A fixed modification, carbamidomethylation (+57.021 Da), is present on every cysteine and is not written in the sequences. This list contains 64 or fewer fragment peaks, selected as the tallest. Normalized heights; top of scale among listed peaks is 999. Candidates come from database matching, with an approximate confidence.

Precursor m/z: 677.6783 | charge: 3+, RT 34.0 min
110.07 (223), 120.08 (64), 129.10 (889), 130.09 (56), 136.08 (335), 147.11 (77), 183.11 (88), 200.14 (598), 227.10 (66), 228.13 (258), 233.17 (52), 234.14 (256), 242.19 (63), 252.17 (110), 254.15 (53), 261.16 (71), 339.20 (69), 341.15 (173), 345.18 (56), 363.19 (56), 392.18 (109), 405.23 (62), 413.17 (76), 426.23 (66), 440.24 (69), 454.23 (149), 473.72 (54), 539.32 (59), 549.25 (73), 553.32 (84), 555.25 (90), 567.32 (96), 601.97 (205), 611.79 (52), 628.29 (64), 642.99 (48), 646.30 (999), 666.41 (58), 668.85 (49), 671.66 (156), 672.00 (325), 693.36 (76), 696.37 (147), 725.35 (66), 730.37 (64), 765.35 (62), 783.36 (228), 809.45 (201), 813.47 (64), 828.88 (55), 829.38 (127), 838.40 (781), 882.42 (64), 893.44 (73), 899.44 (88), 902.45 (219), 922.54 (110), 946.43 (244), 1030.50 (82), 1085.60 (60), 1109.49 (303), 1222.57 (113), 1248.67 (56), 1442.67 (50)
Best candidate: NLKPENLLYYHPGEESK (near certain, 99%)
Mods: none
Chemical formula: C92H139N23O29
Share of listed intensity explained: 85%
Bonds covered: 13 of 16
Measured neutral mass: 2030.013 Da
Order not fixed by the main ion series: N1-L2, P4-E5, G13-E14
Peak annotations: 110.07: immonium H, 129.10: y(1)-H2O, 130.09: y(1)-NH3, 136.08: immonium Y, 147.11: y(1), 200.14: a(2), 227.10: int PE, 228.13: b(2), 234.14: y(2), 242.19: int LK, 339.20: b(3)-NH3, 341.15: int PEN, 345.18: y(3)-H2O, 363.19: y(3), 392.18: y(7)++, 405.23: b(7)++, 413.17: int PGEE, 454.23: int PENL, 473.72: y(8)++, 549.25: y(5), 555.25: y(9)++, 567.32: int PENLL, 601.97: y(15)+++, 611.79: y(10)++, 628.29: y(6)-H2O, 646.30: y(6), 672.00: p-NH3+++, 693.36: b(11)++, 696.37: b(6), 725.35: y(12)++, 730.37: int PENLLY, 765.35: y(7)-H2O, 783.36: y(7), 809.45: b(7), 838.40: y(14)++, 893.44: y(15)-H2O++, 899.44: b(15)++, 902.45: y(15)++, 922.54: b(8), 946.43: y(8), 1085.60: b(9), 1109.49: y(9), 1222.57: y(10), 1248.67: b(10)
Likely also present: ECGKGYTTASYFLLHQR (3+), giving 440.24: y(3), 553.32: y(4), 666.41: y(5), 813.47: y(6)

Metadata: Recorded for this sample: run type: standard. Ions fragmented via HCD. No biological sample was used; the peptides were synthesised.